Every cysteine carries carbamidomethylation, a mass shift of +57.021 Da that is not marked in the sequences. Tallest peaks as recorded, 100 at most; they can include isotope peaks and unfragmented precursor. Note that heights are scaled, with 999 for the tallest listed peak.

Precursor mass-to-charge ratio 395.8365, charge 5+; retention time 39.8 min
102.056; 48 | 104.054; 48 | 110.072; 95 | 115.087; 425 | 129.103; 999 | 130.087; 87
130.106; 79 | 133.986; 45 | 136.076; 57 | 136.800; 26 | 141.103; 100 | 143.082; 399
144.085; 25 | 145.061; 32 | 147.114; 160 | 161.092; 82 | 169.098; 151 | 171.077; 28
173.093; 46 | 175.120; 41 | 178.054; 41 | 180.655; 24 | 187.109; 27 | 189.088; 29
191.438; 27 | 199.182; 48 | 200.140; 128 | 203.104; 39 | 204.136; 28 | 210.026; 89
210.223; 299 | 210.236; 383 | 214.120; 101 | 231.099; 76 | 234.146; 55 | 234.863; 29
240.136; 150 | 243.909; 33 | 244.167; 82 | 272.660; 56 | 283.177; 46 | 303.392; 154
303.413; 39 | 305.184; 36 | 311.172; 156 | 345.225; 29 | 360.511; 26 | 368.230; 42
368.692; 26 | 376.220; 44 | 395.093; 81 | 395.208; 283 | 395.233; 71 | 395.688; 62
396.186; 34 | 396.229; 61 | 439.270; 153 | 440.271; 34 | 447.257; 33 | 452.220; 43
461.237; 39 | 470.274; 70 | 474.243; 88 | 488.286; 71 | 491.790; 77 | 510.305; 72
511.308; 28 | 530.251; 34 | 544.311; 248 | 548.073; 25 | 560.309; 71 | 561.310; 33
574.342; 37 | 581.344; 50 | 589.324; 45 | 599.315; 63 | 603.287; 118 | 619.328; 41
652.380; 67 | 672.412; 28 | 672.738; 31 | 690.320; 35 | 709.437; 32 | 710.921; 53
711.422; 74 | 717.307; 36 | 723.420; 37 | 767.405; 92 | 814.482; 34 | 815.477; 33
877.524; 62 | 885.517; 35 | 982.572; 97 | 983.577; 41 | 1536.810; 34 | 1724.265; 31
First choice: AAAAAAKPAAAKPAAAKPAAASK - near certain
Modified residues: none; Elemental formula: C87H151N27O25; Calculated monoisotopic mass: 1974.1374 Da; Error: +4.4 ppm; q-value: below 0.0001; Source protein: Large ribosomal subunit protein eL22 (RpL22, P50887); Species: Drosophila melanogaster; Stretches of unproven order: A4-K7, A10-K12
Peak labels:
* 147.114 = y1 +K
* 234.146 = y2 +S
* 305.184 = y3 +A
* 376.220 = y4 +A
* 447.257 = y5 +A
* 544.311 = y6 +P
* 272.660 = y6++
* 672.412 = y7 +K
* 814.482 = y9 +AA
* 885.517 = y10 +A
* 982.572 = y11 +P
* 491.790 = y11++
* 710.921 = y16++
* 143.082 = b2 +AA
* 214.120 = b3 +A
* 652.380 = b8
* 723.420 = b9 +A
* 581.344 = b14++
* 510.305 = b18+++
* 129.103 = y1-H2O
* 130.087 = y1-NH3
* 115.087 = a2
* 240.136 = int(PAA)
* 311.172 = int(PAAA)
* 368.230 = int(AAKP)
* 439.270 = int(PAAAK)
* 130.106 = y1-H2O iso1
* 144.085 = b2 iso1
* 440.271 = int(PAAAK) iso1
* 711.422 = y16++ iso1
* 983.577 = y11 iso1

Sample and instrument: Source organism: Drosophila melanogaster. The enzyme used for digestion was trypsin. Frag. method: HCD.